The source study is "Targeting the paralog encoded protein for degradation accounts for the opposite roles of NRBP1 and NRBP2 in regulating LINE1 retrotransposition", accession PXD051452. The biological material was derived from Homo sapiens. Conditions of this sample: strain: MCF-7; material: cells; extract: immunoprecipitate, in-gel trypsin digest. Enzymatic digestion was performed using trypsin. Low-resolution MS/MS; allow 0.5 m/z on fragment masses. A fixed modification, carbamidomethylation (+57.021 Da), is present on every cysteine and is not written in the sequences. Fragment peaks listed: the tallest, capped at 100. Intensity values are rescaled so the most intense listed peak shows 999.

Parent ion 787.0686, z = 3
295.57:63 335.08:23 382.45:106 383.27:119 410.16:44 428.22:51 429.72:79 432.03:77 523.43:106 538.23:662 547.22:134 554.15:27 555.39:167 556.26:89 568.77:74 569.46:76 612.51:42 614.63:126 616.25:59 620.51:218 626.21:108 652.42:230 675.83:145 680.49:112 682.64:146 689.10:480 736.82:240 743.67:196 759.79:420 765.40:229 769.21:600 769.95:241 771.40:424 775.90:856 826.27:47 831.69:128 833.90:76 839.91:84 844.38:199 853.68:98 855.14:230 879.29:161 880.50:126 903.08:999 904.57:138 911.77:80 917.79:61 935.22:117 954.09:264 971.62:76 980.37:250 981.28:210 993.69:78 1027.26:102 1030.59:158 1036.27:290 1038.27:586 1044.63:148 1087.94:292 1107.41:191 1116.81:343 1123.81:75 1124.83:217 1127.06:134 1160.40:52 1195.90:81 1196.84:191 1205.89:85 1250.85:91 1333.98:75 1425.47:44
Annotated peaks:
538.23: y4
765.40: y6 +NL
993.69: y8 +LD
689.10: y11^2 +RQV
980.37: y17^2
1038.27: y18^2 +D
1087.94: y19^2 +V
855.14: b16^2
911.77: b17^2 +L
971.62: y17-H2O^2
383.27: y6^2 or b4-NH3
Best candidate: QGVDADINGLRQVLDNLTM[Oxidation]E[Methyl]K [high]
Modifications: oxidation on M19 and methylation on E20 | Elemental formula: C98H167N29O36S | Precursor mass error: -0.4 ppm | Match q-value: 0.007 | Protein: Keratin, type I cytoskeletal 9 (KRT9, P35527) | Protein positions: 251-271 | Neutral mass: 2358.184 Da | Residues whose order the peaks leave open: Q1-G2, A5-L10, R11-V13, L14-D15, T18-K21